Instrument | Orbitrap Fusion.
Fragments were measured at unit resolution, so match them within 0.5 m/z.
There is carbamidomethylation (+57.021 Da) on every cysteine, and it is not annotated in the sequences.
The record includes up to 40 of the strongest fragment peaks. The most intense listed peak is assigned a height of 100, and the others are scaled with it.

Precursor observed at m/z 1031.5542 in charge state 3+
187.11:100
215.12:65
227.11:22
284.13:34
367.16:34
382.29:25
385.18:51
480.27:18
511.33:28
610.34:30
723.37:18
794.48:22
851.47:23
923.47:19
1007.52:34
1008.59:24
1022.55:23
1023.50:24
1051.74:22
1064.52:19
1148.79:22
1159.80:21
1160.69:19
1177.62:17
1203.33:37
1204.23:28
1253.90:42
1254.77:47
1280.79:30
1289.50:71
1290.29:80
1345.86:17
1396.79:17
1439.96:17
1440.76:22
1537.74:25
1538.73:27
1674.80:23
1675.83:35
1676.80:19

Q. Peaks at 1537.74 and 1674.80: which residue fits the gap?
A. The gap equals 137.06 and corresponds to histidine (H), which has a residue mass of 137.06.

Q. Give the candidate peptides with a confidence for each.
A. TLSTIATSTDAASVVHSTDLVVEAIVENLK[Label:13C(6)15N(2)] (prob. 0.99)

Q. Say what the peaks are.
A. a_2 187.11 | b_2 215.12 | b_3-H2O 284.13 | y_3 382.29 | b_4-H2O 385.18 | y_4 511.33 | y_5 610.34 | y_6 723.37 | y_7 794.48 | y_8 923.47 | y_9 1022.55 | y_20(2+) 1051.74 | y_22(2+) 1159.80 | y_23(2+) 1203.33 | y_24(2+) 1253.90 | y_25(2+) 1289.50 | y_26(2+) 1345.86 | y_28(2+) 1439.96 | y_14 1537.74 | y_14+i 1538.73 | y_15 1674.80

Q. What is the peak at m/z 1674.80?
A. The ion at m/z 1674.80 is y_15, corresponding to the last 15 residues (HSTDLVVEAIVENLK), charge 1+.